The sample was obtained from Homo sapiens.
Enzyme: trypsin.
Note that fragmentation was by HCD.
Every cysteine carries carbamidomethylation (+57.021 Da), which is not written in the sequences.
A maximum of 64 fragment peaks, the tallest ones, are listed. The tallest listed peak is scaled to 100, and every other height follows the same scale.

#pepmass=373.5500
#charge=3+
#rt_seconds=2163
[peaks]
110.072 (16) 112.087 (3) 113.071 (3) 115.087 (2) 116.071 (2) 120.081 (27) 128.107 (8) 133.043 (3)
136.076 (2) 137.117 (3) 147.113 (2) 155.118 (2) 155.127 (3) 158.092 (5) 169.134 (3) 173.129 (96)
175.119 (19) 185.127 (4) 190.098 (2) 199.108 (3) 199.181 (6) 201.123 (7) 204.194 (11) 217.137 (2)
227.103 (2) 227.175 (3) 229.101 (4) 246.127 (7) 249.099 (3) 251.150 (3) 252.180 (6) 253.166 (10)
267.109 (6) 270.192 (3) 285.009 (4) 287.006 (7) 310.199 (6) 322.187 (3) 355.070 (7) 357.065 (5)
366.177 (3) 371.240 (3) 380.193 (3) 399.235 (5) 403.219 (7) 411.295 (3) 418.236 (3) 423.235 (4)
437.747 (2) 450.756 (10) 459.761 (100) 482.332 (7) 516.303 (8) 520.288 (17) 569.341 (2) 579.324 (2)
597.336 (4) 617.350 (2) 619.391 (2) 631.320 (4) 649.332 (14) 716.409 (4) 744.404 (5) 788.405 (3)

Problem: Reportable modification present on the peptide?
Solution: No modification to report.

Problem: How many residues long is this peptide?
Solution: It contains 9 residues.

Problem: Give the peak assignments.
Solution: y(7)^2 (459.761), a(2) (173.129), immonium F (120.081), y(1) (175.119), y(4) (520.288), y(5) (649.332), y(7)-H2O^2 (450.756), y(8)^2 (516.303), b(2) (201.123), y(6)^2 (403.219), internal IL-CO (199.181), y(1)-NH3 (158.092), internal LRE (399.235), y(5)-H2O (631.320), y(3) (423.235), internal PT (199.108), y(6)-NH3 (788.405), internal LR (270.192), internal IL (227.175), immonium R-NH3 (112.087), y(2) (322.187), internal EP (227.103)

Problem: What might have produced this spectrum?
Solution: SILREPTFR (confidence 99%)

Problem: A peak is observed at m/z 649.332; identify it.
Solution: What appears at m/z 649.332 is y(5), namely the last 5 residues (EPTFR), charge 1+.

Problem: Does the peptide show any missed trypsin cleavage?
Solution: Yes: after R4 (1 in all).

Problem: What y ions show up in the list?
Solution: y1, y2, y3, y4, y5, y6, y7 and y8.

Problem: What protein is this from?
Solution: Histone-lysine N-methyltransferase 2A (KMT2A, Q03164), residues 610 to 618 (not unique: other genes encoding it, 1).